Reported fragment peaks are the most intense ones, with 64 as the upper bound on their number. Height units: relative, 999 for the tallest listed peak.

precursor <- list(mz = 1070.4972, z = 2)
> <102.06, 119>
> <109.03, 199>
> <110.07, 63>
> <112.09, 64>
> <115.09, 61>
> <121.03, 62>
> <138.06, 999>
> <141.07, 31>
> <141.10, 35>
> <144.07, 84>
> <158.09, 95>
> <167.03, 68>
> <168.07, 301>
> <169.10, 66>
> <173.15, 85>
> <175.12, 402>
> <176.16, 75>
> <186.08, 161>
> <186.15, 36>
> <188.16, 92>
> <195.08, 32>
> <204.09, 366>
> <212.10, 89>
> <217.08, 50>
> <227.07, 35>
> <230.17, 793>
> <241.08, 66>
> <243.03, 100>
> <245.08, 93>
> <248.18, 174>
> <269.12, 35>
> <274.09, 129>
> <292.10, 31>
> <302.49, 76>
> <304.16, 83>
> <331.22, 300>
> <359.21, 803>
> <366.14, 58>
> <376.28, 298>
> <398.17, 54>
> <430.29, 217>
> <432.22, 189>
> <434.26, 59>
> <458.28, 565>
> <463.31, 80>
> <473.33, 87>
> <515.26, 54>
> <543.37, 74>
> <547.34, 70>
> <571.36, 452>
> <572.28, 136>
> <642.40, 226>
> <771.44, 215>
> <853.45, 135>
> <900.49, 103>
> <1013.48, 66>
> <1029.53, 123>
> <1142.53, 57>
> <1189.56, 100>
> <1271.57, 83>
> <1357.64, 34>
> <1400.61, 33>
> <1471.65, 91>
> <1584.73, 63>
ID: [TMT6plex]-EVLAEEEC[Carbamidomethyl]PALGT[Phospho]QER
Probability correct: 99%
Modifications: a TMT 6/10/11-plex tag on the N-terminus, carbamidomethylation on C8 and phosphorylation on T13; Elemental formula: C83[13C]4H144N22[15N]O35PS; Calculated monoisotopic mass: 2138.9758 Da; Share of listed intensity explained: 57%; Cleavages seen: 12 of 15; Neutral mass: 2138.980 Da
Peak annotations: 175.12 = y1, 304.16 = y2, 432.22 = y3, 359.21 = b1, 458.28 = b2, 571.36 = b3, 642.40 = b4, 771.44 = b5, 900.49 = b6, 1029.53 = b7, 1189.56 = b8, 1357.64 = b10, 158.09 = y1-17, 515.26 = y4-98, 572.28 = y5-98, 853.45 = y8-98, 1013.48 = y9-98, 1142.53 = y10-98, 1271.57 = y11-98, 1400.61 = y12-98, 1471.65 = y13-98, 1584.73 = y14-98, 331.22 = a1, 430.29 = a2, 543.37 = a3, 141.10 = internal-PA-28, 169.10 = internal-PA, 102.06 = immonium E, 112.09 = immonium R-17, 230.17 = whole tag

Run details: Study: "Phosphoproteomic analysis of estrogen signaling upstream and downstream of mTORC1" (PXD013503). Source species: Homo sapiens. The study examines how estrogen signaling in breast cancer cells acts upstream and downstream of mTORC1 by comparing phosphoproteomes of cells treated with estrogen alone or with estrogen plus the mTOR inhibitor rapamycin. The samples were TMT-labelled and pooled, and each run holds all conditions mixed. Experimental condition: strain: MCF-7; material: cells; mixed conditions: estrogen; estrogen plus rapamycin. Spectrometer: Q Exactive.